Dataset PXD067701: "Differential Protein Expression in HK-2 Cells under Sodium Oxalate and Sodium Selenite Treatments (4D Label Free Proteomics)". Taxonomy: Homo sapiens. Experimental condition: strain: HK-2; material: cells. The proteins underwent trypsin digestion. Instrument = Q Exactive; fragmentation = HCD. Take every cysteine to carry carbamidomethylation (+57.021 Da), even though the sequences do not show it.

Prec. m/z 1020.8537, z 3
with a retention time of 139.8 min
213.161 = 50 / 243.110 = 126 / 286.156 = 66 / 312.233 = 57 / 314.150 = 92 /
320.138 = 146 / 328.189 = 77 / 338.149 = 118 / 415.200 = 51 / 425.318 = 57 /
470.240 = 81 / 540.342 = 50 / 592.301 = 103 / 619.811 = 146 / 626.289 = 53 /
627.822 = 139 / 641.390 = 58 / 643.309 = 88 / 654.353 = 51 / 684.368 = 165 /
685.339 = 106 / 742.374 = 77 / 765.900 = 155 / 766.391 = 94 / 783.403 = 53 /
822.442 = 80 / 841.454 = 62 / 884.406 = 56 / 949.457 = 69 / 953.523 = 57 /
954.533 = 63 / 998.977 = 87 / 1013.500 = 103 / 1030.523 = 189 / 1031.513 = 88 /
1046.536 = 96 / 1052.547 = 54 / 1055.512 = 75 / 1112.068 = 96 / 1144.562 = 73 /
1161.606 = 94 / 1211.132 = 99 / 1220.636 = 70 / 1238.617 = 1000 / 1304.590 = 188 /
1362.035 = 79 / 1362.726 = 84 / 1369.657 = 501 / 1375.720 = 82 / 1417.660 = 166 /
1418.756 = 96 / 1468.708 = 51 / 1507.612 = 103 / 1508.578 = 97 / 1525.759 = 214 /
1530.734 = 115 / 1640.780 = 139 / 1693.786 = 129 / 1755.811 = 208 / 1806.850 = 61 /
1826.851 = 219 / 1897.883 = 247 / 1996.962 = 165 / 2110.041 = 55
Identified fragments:
y8 1030.523
y9 1144.562
y10 1304.590
y11 1417.660
y12 1530.734
y13 1693.786
b3 338.149
b11 1046.536
b12^2+ 592.301
b13^2+ 627.822
b14^2+ 684.368
b15^2+ 765.900
b16^2+ 822.442
y8-17 1013.500
y16-18 1996.962
b3-18 320.138
b20-18 2110.041
Interpretation: HAEPAVLEAGAHALYLLCNPEFTFFSR
Confidence: fairly confident, 90%
Modified residues: only the fixed ones
Formula: C141H206N36O39S
Theoretical neutral mass: 3059.4964 Da
Mass error: +14.0 ppm
Intensity explained: 28%
Bonds covered: 10 of 26
Source protein: Cohesin subunit SA-3 (STAG3, Q9UJ98)
Residues whose order the peaks leave open: H1-E3, P4-A11, P20-R27